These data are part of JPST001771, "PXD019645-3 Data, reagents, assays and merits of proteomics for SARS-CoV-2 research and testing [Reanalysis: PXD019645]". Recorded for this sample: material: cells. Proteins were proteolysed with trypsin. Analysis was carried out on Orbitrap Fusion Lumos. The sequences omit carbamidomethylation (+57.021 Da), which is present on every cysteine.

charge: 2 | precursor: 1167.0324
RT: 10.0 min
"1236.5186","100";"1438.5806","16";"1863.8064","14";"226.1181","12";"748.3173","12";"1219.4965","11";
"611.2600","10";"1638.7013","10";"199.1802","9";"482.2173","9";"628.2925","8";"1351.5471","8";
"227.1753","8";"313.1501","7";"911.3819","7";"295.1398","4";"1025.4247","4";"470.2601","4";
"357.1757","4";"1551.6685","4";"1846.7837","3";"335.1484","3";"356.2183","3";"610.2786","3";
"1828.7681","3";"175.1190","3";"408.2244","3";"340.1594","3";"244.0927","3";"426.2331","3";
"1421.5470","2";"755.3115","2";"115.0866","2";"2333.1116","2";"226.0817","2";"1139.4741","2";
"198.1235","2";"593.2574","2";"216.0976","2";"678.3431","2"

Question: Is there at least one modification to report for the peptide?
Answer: No reportable modification.

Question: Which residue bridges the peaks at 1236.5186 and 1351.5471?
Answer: Gap of 115.0285 observed, consistent with residue mass 115.0269 for aspartate (D).

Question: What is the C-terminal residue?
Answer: Arginine, i.e. R.

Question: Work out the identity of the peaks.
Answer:
* 175.1190 = y1 +R
* 335.1484 = y2 +C
* 482.2173 = y3 +F
* 611.2600 = y4 +E
* 748.3173 = y5 +H
* 911.3819 = y6 +Y
* 1025.4247 = y7 +N
* 1139.4741 = y8 +N
* 1236.5186 = y9 +P
* 1351.5471 = y10 +D
* 1438.5806 = y11 +S
* 1551.6685 = y12 +L
* 1638.7013 = y13 +S
* 1863.8064 = y15 +PQ
* 227.1753 = b2 +IL
* 356.2183 = b3 +E
* 470.2601 = b4 +N
* 1219.4965 = y9-NH3
* 1421.5470 = y11-NH3
* 1846.7837 = y15-NH3
* 678.3431 = b6-NH3
* 199.1802 = a2
* 198.1235 = int(PQ-CO)
* 216.0976 = int(QS)
* 226.0817 = int(EN-H2O)
* 226.1181 = int(PQ)
* 244.0927 = int(EN)
* 295.1398 = int(PQS-H2O)
* 313.1501 = int(PQS)
* 340.1594 = int(NPQ)
* 357.1757 = int(LEN)
* 426.2331 = int(PQSL)
* 628.2925 = int(PQSLSD)
* 755.3115 = int(PNNYHE)

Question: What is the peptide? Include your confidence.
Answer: ILENPQSLSDPNNYHEFCR, probability 0.99

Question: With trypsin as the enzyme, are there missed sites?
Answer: No site was missed.

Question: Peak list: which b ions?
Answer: b2, b3 and b4.

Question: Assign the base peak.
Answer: At m/z 1236.5186: y9, corresponding to the last 9 residues (PNNYHEFCR), charge 1+.

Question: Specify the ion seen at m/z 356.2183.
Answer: For m/z 356.2183, the assignment is b3: the first 3 residues (ILE), charge 1+.